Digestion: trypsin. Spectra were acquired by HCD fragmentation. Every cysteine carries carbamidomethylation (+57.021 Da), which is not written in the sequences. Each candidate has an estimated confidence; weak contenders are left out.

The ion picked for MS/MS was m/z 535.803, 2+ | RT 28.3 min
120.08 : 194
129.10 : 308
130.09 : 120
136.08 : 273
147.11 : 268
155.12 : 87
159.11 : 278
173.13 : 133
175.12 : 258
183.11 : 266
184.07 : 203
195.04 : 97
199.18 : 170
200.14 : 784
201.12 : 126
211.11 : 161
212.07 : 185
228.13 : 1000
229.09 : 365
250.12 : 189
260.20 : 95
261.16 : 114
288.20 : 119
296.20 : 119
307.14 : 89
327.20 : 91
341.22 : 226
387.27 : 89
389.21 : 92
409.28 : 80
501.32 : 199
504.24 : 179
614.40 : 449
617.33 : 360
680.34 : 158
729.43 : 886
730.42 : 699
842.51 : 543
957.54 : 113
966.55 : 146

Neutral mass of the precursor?
1069.591 Da, which is the difference m/z − 1.00728 multiplied by 2.

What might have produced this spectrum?
NNLDLNVIR 0.99

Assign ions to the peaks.
175.12,y1
212.07,b2-17
229.09,b2
288.20,y2
327.20,int(LNV)
387.27,y3
501.32,y4
614.40,y5
729.43,y6
842.51,y7
Probable second peptide in the scan: LNILLDQNK/2 at m/z 535.82, with y1 147.11, b2 228.13, y2 261.16, b3 341.22, y3 389.21, y4 504.24, y5 617.33, y8 957.54